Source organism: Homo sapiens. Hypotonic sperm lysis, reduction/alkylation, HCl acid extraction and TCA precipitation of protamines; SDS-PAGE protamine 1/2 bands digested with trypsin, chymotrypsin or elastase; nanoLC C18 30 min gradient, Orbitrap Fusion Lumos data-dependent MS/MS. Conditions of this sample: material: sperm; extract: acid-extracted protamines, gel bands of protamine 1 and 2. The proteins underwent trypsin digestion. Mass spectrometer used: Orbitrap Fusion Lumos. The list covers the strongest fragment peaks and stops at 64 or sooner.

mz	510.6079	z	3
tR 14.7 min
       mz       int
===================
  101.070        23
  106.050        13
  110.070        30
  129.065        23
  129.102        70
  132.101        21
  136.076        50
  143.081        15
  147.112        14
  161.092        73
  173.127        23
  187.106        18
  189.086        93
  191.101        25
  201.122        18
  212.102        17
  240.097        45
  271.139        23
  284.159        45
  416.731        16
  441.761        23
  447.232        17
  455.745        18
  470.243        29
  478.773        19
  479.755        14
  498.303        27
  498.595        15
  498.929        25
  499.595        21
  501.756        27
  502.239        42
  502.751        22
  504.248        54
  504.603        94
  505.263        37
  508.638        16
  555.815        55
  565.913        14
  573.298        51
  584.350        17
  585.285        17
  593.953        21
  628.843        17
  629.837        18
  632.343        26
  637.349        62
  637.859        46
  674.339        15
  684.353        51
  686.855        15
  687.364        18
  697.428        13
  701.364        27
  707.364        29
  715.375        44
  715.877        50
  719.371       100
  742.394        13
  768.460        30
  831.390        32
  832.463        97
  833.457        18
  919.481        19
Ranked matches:
* QQYDLNALHKATK (confidence 99%)
PTMs: none
Molecular formula: C67H108N20O21
Calculated mass: 1528.7998 Da
Matched intensity: 25%
Bonds covered: 7 of 12
Protein match: Semenogelin-2 (SEMG2, Q02383)
Protein positions: 83-95
Observed mass: 1528.802 Da
Peptide ends: one end was not made by the enzyme
Ions assigned:
504.603 → p-H2O+++
129.102 → y1-H2O
637.349 → y11++
555.815 → y10++
136.076 → immonium Y
240.097 → b2-NH3
110.070 → immonium H
498.303 → y9++
101.070 → a1
441.761 → y8++
584.350 → y5
147.112 → y1
697.428 → y6